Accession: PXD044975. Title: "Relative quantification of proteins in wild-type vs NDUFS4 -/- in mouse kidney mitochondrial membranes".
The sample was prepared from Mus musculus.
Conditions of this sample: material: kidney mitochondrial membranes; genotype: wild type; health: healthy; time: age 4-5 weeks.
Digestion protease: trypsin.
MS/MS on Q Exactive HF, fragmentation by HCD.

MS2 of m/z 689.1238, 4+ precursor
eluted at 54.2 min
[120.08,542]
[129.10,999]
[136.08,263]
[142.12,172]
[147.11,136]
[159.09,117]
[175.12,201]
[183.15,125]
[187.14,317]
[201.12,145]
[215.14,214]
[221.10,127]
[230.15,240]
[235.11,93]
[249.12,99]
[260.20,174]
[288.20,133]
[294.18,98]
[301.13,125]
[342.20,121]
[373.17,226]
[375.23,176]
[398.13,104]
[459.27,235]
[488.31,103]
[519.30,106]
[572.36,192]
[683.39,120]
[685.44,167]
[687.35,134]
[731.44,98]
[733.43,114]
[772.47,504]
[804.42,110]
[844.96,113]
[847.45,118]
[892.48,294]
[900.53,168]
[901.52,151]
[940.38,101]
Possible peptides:
* ITKFEN[Deamidated]AFLSHVISQHQSLLGNIR	favoured, 70%
* ITKFENAFLSHVISQHQSLLGNIR isolated at M+1	outside chance, 10%
Fragment ions, assuming the first: [(120.08, "F immonium"), (175.12, "y1"), (187.14, "a2"), (201.12, "internal LS"), (215.14, "b2"), (230.15, "internal TK"), (288.20, "y2"), (459.27, "y4"), (519.30, "y9^2+"), (572.36, "y5"), (683.39, "y12^2+"), (685.44, "y6"), (772.47, "y7"), (804.42, "y21^3+"), (844.96, "y15^2+"), (900.53, "y8"), (901.52, "y16^2+")]